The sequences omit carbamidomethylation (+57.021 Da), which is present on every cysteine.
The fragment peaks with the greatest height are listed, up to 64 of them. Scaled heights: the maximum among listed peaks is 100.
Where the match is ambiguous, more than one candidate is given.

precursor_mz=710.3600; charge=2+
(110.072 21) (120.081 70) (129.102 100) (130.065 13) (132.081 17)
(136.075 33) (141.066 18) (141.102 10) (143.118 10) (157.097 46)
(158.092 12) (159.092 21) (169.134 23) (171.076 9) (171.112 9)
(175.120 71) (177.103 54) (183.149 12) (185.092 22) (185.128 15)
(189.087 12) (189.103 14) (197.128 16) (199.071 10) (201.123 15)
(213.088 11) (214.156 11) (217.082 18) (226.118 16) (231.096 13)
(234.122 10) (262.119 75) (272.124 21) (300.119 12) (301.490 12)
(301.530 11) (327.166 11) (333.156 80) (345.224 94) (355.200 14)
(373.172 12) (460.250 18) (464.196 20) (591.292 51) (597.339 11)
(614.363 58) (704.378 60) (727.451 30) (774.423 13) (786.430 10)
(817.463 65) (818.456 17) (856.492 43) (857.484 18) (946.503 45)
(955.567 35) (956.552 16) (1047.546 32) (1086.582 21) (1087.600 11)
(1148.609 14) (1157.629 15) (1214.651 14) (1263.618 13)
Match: GVDTTELIMDGLR
Confidence: 0.99
Elemental formula: C59H102N16O22S
Precursor mass error: -1.5 ppm
Intensity explained: 38%
Backbone bonds with an ion: 10 of 12
Source protein: Acyl-CoA dehydrogenase family protein (OGH68_31125, A0ABY6IES5)
Protein's organism: Streptomyces peucetius
Measured neutral mass: 1418.705 Da
Assignments:
ion	m/z
a2	129.102
b2	157.097
y1-NH3	158.092
y1	175.120
b3	272.124
y3	345.224
b4	373.172
y4	460.250
y5	591.292
y6	704.378
y7	817.463
y8	946.503
y9	1047.546
y10	1148.609
y11	1263.618

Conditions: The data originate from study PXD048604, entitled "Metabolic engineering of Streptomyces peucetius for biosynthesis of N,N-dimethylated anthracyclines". Species: Streptomyces peucetius subsp. caesius. Peptides were generated by digestion with trypsin. Peptides were fragmented with HCD and the spectra were recorded on Q Exactive HF.